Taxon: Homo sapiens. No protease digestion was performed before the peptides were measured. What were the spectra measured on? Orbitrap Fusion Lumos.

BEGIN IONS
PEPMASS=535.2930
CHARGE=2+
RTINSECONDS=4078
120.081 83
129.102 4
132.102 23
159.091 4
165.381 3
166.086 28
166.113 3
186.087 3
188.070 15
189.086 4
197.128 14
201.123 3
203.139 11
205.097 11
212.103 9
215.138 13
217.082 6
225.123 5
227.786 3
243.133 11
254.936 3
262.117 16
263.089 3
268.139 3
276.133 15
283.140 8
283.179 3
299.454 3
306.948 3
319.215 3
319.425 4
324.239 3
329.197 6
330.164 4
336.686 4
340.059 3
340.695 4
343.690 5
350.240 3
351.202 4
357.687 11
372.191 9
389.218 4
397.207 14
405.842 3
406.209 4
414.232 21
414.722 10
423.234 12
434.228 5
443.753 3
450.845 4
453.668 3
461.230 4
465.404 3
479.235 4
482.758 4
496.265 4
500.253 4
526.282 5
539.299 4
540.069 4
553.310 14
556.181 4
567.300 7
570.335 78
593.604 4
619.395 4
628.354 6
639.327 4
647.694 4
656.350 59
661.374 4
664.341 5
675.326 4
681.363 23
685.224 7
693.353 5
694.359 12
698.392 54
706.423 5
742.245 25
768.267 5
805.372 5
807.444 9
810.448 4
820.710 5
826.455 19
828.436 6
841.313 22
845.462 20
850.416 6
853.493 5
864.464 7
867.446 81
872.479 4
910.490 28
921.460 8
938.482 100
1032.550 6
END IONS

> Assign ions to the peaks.
* 132.102 = y1 +L
* 203.139 = y2 +A
* 414.232 = y4 +PN
* 570.335 = y5 +R
* 698.392 = y6 +Q
* 845.462 = y7 +F
* 423.234 = y7++
* 225.123 = b2 +(-17.03)-QL
* 372.191 = b3 +F
* 500.253 = b4 +Q
* 656.350 = b5 +R
* 867.446 = b7 +PN
* 434.228 = b7++
* 938.482 = b8 +A
* 397.207 = y4-NH3
* 553.310 = y5-NH3
* 681.363 = y6-NH3
* 828.436 = y7-NH3
* 414.722 = y7-NH3++
* 639.327 = b5-NH3
* 850.416 = b7-NH3
* 921.460 = b8-NH3
* 461.230 = b8-NH3++
* 197.128 = a2
* 628.354 = a5
* 910.490 = a8
* 526.282 = parent-H2O++
* 186.087 = int. NA
* 212.103 = int. PN
* 276.133 = int. FQ
* 283.140 = int. PNA
* 389.218 = int. LFQ
* 496.265 = int. QRPN
* 120.081 = Imm-F

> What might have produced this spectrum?
1. (-17.03)-QLFQRPNAL (confidence 0.99)

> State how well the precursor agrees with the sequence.
m/z (calc) = 535.2931; error = -0.2 ppm.